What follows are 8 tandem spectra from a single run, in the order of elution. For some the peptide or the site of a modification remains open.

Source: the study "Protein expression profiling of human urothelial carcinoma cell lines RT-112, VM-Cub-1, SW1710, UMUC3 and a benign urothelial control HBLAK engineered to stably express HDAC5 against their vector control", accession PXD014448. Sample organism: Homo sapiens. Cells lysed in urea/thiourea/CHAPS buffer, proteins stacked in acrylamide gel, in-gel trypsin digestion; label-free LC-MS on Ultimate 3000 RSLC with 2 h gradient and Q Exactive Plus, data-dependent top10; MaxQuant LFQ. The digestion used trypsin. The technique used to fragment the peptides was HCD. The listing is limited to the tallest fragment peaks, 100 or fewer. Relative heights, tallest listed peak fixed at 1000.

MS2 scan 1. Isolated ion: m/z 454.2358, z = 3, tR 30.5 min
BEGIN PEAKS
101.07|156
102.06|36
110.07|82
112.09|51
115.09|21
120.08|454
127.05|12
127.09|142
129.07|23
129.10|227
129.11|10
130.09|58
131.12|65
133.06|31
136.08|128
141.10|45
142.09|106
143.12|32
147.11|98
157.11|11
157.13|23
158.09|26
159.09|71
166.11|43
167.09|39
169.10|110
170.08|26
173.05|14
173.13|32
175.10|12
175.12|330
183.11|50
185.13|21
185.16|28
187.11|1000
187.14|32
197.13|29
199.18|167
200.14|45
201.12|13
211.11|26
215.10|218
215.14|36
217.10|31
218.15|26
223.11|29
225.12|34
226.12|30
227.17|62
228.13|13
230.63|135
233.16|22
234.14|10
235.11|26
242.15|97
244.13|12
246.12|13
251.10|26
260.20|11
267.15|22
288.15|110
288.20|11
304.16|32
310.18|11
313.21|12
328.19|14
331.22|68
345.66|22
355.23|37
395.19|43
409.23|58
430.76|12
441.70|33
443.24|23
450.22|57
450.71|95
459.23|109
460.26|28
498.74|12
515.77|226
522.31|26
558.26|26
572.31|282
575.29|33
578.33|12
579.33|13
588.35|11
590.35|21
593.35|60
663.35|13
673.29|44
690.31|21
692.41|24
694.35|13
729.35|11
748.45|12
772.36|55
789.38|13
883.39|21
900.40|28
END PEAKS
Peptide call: AGSRLSAEERQ[Deamidated]R
Reliability: 0.45
Ion assignments: 175.12 [y1] | 572.31 [b6] | 101.07 [a2] | 230.63 [y3 2+] | 772.36 [y6-NH3] | 112.09 [imm. R-NH3] | 395.19 [y6 2+] | 102.06 [imm. E] | 304.16 [y2] | 460.26 [y3] | 158.09 [y1-NH3] | 129.07 [b2] | 443.24 [y3-NH3] | 789.38 [y6] | 157.11 [y1-H2O] | 129.11 [imm. R]

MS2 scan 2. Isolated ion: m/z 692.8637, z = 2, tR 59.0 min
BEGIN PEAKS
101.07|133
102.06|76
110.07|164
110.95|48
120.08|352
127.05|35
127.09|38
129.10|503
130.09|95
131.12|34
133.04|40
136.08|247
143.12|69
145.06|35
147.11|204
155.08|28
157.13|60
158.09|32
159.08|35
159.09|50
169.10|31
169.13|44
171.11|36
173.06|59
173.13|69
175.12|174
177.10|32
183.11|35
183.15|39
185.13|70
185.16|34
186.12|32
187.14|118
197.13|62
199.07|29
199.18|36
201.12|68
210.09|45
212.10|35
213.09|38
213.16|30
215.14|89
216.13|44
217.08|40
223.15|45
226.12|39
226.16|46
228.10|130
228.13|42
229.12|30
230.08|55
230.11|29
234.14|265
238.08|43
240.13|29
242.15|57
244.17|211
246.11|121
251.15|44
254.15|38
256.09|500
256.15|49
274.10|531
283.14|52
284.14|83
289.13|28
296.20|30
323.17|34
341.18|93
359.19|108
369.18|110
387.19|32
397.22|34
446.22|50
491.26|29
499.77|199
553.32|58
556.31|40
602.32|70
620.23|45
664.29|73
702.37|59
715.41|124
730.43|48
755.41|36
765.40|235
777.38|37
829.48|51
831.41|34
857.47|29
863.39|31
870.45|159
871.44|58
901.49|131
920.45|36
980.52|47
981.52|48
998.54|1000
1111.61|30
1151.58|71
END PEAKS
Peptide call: N[Deamidated]GTLPWLRPDSK
Reliability: 0.98
Modifications: deamidation on N1; Monoisotopic mass: 1383.7147 Da; Residues the ladder does not order: N1-G2, P9-D10
Ion assignments: 998.54 [y8] | 274.10 [b3] | 129.10 [y1-H2O] | 256.09 [b3-H2O] | 234.14 [y2] | 765.40 [internal PWLRPD] | 147.11 [y1] | 499.77 [y8 2+] | 901.49 [y7] | 715.41 [y6] | 246.11 [a3] | 187.14 [internal TL-CO] | 369.18 [b4-H2O] | 359.19 [a4] | 130.09 [y1-NH3] | 215.14 [internal TL] | 284.14 [internal PW] | 1151.58 [b10] | 602.32 [y5] | 197.13 [internal TL-H2O] | 173.06 [b2] | 553.32 [internal PWLR] | 159.09 [imm. W] | 446.22 [y4] | 981.52 [y8-NH3] | 216.13 [y2-H2O] | 213.09 [internal PD] | 145.06 [a2] | 159.08 [internal GT] | 397.22 [internal LPW] | 387.19 [b4] | 491.26 [y8-NH3 2+]

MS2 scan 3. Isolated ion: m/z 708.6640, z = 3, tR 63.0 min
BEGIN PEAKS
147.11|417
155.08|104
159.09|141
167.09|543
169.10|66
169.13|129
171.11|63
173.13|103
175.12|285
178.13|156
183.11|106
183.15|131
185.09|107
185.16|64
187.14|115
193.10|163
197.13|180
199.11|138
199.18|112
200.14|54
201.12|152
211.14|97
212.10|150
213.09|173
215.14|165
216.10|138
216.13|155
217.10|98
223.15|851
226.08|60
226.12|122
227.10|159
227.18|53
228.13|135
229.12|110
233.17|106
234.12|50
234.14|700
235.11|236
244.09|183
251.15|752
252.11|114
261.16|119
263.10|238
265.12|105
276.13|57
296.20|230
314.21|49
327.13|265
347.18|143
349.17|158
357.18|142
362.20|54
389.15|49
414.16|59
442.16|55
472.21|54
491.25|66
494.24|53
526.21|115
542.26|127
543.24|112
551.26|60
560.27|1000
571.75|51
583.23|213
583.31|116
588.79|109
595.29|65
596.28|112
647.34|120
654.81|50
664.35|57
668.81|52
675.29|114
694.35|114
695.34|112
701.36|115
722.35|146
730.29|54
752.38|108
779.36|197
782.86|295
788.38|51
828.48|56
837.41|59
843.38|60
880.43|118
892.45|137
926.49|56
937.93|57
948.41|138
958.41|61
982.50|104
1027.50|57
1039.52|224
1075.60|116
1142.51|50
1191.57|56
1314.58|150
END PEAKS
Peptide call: HLNE[Carbamidomethyl]IDLFHC[Carbamidomethyl]IDPNDSK
Reliability: 0.50
Other contenders: HLNEIDLFH[Carbamidomethyl]C[Carbamidomethyl]IDPNDSK (0.15)
Ion assignments (best match): 560.27 [y5] | 223.15 [a2] | 251.15 [b2] | 234.14 [y2] | 147.11 [y1] | 782.86 [b12 2+] | 327.13 [internal DPN] | 1039.52 [b8] | 779.36 [b6] | 349.17 [y3] | 216.13 [y2-H2O] | 347.18 [b3-H2O] | 948.41 [y8] | 892.45 [b7] | 542.26 [y5-H2O] | 526.21 [internal HC[Carbamidomethyl]ID] | 675.29 [y6] | 543.24 [y9 2+] | 588.79 [b9 2+] | 551.26 [b4] | 414.16 [internal PNDS] | 664.35 [b5] | 276.13 [b4 2+] | 442.16 [internal DPND] | 668.81 [b10 2+] | 788.38 [y7] | 389.15 [internal C[Carbamidomethyl]ID]

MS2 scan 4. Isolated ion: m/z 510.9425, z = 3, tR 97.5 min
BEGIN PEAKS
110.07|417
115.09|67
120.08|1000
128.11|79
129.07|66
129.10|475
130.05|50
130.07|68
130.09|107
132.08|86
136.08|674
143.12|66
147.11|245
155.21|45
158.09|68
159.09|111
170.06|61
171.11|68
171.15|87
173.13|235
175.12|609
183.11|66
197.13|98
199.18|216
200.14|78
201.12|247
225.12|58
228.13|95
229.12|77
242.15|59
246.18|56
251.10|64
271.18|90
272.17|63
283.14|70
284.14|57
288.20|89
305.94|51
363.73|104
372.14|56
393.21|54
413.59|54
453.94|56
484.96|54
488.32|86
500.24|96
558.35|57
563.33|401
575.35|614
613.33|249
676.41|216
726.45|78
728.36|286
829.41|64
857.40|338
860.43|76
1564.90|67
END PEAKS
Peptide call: N[Deamidated]LRDIDEVSSLLR
Reliability: 0.95
Modifications: deamidation on N1; Monoisotopic mass: 1529.8049 Da; Residues the ladder does not order: N1-L2, R3-D4, S10-L11
Ion assignments: 575.35 [y5] | 175.12 [y1] | 857.40 [b7] | 728.36 [b6] | 613.33 [b5] | 201.12 [a2] | 500.24 [b4] | 271.18 [y2-NH3] | 288.20 [y2] | 488.32 [y4] | 229.12 [b2] | 158.09 [y1-NH3] | 829.41 [a7]

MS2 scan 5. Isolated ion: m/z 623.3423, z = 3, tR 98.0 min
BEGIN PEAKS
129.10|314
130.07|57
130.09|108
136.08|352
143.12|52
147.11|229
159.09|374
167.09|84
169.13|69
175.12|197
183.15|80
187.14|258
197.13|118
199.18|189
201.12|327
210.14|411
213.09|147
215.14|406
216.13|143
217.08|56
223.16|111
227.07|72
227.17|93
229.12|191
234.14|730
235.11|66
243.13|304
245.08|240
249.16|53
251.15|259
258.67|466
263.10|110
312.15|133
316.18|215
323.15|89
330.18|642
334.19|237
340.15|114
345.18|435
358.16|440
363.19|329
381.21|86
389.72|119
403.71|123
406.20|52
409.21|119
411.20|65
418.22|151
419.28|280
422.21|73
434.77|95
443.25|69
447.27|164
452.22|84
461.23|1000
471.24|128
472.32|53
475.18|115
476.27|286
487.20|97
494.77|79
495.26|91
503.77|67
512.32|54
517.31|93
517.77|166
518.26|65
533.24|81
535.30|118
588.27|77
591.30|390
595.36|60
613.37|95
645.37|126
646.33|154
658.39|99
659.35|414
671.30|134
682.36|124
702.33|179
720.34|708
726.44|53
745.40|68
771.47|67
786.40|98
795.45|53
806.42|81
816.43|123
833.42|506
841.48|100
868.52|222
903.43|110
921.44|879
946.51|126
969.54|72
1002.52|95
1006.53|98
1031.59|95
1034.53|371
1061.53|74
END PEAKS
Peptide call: [Carbamidomethyl]-HQVLFIADEIQTGLAR
Reliability: 0.40
Ion assignments: 175.12 [y1] | 645.37 [y6] | 682.36 [b5] | 389.72 [b6-NH3 2+] | 535.30 [b4] | 1002.52 [y9] | 517.31 [y5] | 323.15 [b2] | 167.09 [a1] | 422.21 [b3] | 795.45 [b6]

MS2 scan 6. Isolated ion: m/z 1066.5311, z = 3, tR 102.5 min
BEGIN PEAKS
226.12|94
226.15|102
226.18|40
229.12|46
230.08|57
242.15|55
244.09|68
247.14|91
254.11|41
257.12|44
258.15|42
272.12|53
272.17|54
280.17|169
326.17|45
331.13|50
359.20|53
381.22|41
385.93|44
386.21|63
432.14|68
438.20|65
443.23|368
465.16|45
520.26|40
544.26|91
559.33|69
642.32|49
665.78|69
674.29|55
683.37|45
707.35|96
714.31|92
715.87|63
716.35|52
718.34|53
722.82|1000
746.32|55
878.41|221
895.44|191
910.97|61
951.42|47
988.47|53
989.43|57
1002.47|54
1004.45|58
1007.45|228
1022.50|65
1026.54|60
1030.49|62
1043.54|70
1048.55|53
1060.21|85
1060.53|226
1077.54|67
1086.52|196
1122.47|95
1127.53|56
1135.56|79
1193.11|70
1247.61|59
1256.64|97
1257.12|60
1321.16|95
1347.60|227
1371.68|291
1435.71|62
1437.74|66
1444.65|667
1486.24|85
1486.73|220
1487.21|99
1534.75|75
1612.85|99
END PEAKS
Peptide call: KPTETQELVQQ[Deamidated]VLSLATQDSDNPDLRDR
Reliability: 0.40
Other contenders: KPTETQELVQQVLSLATQ[Deamidated]DSDNPDLRDR (0.30); KPTETQELVQ[Deamidated]QVLSLATQDSDNPDLRDR (0.05); KPTETQELVQQVLSLATQDSDN[Deamidated]PDLRDR (0.05)
Ion assignments (best match): 443.23 [y7 2+] | 1371.68 [y24 2+] | 1060.53 [precursor-H2O 3+] | 1486.73 [y26 2+] | 1086.52 [y19 2+] | 280.17 [y4 2+] | 226.15 [b2] | 1321.16 [y23 2+] | 544.26 [y9 2+] | 559.33 [y4] | 432.14 [internal DSDN] | 1077.54 [y19-H2O 2+] | 1022.50 [y18 2+] | 386.21 [y6 2+] | 1026.54 [b9] | 1257.12 [y22 2+] | 642.32 [b11 2+] | 326.17 [internal PDL]

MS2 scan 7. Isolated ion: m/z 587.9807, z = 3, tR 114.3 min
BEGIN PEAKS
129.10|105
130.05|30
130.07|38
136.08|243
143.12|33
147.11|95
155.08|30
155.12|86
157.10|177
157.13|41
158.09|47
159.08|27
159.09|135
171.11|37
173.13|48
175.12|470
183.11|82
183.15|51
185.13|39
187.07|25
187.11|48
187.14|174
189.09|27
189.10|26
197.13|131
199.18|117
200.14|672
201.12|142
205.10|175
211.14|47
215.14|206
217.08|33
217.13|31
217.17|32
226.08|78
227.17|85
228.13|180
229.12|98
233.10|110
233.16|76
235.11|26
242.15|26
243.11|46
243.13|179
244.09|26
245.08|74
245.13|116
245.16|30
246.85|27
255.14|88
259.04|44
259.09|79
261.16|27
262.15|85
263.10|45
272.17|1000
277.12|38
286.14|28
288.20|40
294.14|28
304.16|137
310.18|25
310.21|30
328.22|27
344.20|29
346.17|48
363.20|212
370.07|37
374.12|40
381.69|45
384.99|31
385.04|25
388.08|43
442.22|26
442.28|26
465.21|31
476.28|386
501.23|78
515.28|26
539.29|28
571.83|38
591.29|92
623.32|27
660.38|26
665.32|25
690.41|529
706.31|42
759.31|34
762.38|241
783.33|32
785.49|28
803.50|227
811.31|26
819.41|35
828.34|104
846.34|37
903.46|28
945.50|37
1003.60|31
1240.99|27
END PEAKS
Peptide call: [Carbamidomethyl]-GLGTDEESILTLLTSR
Reliability: 0.65
Other contenders: GLGTD[Carbamidomethyl]EESILTLLTSR (0.05)
Ion assignments (best match): 200.14 [a2] | 690.41 [y6] | 175.12 [y1] | 476.28 [y4] | 803.50 [y7] | 363.20 [y3] | 228.13 [b2] | 245.13 [y2-NH3] | 828.34 [b8-H2O] | 262.15 [y2] | 501.23 [b5] | 346.17 [y3-NH3] | 158.09 [y1-NH3] | 374.12 [internal DEE] | 846.34 [b8] | 759.31 [b7] | 310.21 [internal ILT-H2O] | 785.49 [y7-H2O] | 328.22 [internal ILT]

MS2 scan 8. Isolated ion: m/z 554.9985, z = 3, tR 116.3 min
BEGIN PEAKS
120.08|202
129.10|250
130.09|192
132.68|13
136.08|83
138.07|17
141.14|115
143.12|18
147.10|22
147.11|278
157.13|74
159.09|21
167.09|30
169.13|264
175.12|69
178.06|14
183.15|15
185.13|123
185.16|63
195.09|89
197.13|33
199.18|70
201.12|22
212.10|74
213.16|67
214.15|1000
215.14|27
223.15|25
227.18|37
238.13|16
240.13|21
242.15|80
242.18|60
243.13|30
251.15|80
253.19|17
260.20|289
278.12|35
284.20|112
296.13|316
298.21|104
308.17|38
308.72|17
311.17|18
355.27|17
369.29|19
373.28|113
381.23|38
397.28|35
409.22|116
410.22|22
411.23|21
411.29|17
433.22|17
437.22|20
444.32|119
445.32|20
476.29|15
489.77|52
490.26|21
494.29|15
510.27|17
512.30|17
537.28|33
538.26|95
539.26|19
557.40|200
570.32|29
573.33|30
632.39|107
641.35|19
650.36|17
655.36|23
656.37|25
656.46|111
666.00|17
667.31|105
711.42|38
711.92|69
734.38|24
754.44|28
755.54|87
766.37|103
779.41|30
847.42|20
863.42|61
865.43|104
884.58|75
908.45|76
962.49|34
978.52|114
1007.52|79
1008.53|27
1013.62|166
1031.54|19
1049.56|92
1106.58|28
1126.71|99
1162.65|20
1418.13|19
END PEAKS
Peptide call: [Carbamidomethyl]-ALTGHLEEVVLALLK
Reliability: 0.70
Ion assignments: 214.15 [a2] | 296.13 [internal TGH] | 260.20 [y2] | 147.11 [y1] | 129.10 [y1-H2O] | 557.40 [y5] | 130.09 [y1-NH3] | 1013.62 [y9] | 185.13 [internal LA] | 444.32 [y4] | 409.22 [internal LTGH] | 373.28 [y3] | 284.20 [internal VLA] | 656.46 [y6] | 632.39 [y11 2+] | 298.21 [internal LAL] | 1126.71 [y10] | 195.09 [internal GH] | 755.54 [y7] | 251.15 [internal HL] | 242.15 [b2] | 1007.52 [b9] | 908.45 [b8] | 884.58 [y8] | 157.13 [internal LA-CO] | 199.18 [internal LL-CO] | 213.16 [internal VL] | 185.16 [internal VL-CO] | 242.18 [y2-H2O] | 711.42 [y13 2+] | 308.17 [internal GHL] | 227.18 [internal LL] | 278.12 [internal TGH-H2O] | 397.28 [internal VLAL] | 197.13 [internal LT-H2O] | 537.28 [b5] | 167.09 [internal GH-CO] | 243.13 [internal LE] | 779.41 [b7] | 1106.58 [b10] | 215.14 [internal LT] | 223.15 [internal HL-CO] | 437.22 [internal GHLE] | 650.36 [b6] | 355.27 [y3-H2O]